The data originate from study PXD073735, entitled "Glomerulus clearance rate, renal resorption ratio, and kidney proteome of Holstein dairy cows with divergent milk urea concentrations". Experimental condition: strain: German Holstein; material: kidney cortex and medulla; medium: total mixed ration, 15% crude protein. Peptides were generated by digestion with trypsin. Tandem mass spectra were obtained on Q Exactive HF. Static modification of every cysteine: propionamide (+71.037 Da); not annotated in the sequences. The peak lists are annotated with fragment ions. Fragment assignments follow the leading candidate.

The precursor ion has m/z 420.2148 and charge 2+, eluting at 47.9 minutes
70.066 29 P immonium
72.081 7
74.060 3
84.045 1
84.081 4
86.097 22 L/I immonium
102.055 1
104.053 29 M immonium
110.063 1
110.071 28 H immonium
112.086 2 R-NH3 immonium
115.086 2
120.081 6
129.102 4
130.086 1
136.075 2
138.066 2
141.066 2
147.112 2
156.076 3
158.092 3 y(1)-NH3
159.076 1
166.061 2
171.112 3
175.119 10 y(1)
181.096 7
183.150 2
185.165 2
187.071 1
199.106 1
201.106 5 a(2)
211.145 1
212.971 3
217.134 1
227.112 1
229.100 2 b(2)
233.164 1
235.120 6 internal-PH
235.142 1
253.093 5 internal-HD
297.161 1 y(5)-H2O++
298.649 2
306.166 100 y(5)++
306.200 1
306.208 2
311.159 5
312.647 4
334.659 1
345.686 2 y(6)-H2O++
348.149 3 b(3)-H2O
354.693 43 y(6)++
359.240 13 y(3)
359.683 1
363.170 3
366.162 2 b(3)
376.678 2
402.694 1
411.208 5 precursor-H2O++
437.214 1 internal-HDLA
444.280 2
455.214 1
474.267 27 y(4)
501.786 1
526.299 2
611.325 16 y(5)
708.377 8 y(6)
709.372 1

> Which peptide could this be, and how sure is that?
MPHDLAR, probability 0.95

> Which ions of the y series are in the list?
y1, y3, y4, y5 and y6.

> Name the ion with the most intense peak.
At m/z 306.166: y(5)++, corresponding to the last 5 residues (HDLAR), charge 2+.

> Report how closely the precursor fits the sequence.
A theoretical m/z of 420.2133 puts the error at +3.7 ppm.